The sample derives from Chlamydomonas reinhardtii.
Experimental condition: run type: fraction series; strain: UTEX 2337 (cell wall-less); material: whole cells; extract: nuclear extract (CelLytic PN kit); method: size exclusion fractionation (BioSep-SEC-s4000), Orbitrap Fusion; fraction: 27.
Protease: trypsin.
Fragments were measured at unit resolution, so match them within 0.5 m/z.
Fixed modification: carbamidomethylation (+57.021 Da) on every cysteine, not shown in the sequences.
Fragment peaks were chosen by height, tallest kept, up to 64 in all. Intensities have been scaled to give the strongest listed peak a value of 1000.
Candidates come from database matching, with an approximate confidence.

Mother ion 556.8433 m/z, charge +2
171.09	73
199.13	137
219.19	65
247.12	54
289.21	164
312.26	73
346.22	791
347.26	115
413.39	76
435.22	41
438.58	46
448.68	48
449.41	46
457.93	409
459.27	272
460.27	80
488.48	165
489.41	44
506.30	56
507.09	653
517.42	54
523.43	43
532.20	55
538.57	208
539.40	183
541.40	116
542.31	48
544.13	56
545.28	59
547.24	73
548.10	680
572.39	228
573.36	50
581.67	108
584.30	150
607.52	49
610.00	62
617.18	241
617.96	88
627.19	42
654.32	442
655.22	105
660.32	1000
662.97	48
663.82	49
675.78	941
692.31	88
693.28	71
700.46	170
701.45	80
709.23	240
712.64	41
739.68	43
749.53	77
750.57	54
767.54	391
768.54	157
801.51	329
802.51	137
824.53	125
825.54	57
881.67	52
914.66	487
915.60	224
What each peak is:
289.21	y_3 +GGR
346.22	y_4 +G
459.27	y_5 +L
572.39	y_6 +L
700.46	y_7 +Q
801.51	y_8 +T
914.66	y_9 +L
457.93	y_9^2
199.13	b_2 +VV
312.26	b_3 +L
413.39	b_4 +T
541.40	b_5 +Q
654.32	b_6 +L
767.54	b_7 +L
824.53	b_8 +G
881.67	b_9 +G
523.43	b_5-H2O
749.53	b_7-H2O
171.09	a_2
548.10	parent-H2O^2
460.27	y_5+i
542.31	b_5+i
573.36	y_6+i
655.22	b_6+i
701.45	y_7+i
768.54	b_7+i
802.51	y_8+i
825.54	b_8+i
915.60	y_9+i
Likeliest peptide: VVLTQLLGGGR (confidence 99%)
Chemical formula: C49H89N15O14 | Monoisotopic mass: 1111.6713 Da | Error: +0.6 ppm | Share of listed intensity explained: 53% | Bonds covered: 8 of 10 | From protein: Uncharacterized protein (CHLRE_11g477850v5, A0A2K3D8G2) | Residues: 934-944 | Taxon: Chlamydomonas reinhardtii | Neutral mass: 1111.672 Da | Order not shown by the fragments: G10-R11